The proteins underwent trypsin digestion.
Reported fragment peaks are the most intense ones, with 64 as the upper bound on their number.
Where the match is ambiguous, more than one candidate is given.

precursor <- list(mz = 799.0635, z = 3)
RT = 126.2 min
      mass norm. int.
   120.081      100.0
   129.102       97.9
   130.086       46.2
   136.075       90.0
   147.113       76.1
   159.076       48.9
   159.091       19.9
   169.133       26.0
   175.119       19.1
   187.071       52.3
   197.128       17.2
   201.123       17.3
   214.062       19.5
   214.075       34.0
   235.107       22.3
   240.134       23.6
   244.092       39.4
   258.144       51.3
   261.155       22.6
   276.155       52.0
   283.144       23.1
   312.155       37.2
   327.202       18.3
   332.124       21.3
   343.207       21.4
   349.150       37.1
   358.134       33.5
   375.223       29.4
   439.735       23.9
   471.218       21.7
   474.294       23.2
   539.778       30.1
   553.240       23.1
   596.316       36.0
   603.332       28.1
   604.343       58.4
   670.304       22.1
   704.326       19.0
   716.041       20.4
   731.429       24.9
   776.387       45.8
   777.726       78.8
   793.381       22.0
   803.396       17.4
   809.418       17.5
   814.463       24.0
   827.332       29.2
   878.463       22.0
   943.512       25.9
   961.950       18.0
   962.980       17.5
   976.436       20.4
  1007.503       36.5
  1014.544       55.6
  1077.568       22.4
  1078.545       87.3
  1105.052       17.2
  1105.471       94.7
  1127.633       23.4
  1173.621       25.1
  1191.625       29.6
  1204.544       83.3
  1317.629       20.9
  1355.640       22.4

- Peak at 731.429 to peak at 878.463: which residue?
  The observed gap, 147.034, agrees with the residue mass of methionine (M) with oxidation, 147.035.

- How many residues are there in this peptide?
  The peptide is 21 residues long.

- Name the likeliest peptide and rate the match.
  DAGNLDKFDEVIAEM[+15.9949]KEVVEK
Chance of being right: 99%

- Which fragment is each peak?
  {"147.11": "y1", "276.16": "y2", "375.22": "y3", "474.29": "y4", "603.33": "y5", "731.43": "y6", "878.46": "y7", "439.74": "y7²⁺", "1007.50": "y8", "1078.55": "y9", "539.78": "y9²⁺", "1191.63": "y10", "596.32": "y10²⁺", "962.98": "y16²⁺", "1105.05": "y19²⁺", "187.07": "b2", "244.09": "b3", "358.13": "b4", "471.22": "b5", "976.44": "b9", "1105.47": "b10", "553.24": "b10²⁺", "1204.54": "b11", "1317.63": "b12", "129.10": "y1-H2O", "130.09": "y1-NH3", "258.14": "y2-H2O", "814.46": "y7-CH4SO", "943.51": "y8-CH4SO", "1014.54": "y9-CH4SO", "1127.63": "y10-CH4SO", "1173.62": "y10-H2O", "159.08": "a2", "777.73": "p-CH4SO³⁺", "793.38": "p-NH3³⁺", "120.08": "imm(F)"}

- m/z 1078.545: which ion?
  What appears at m/z 1078.545 is y9, namely the last 9 residues (AEMKEVVEK), charge 1+.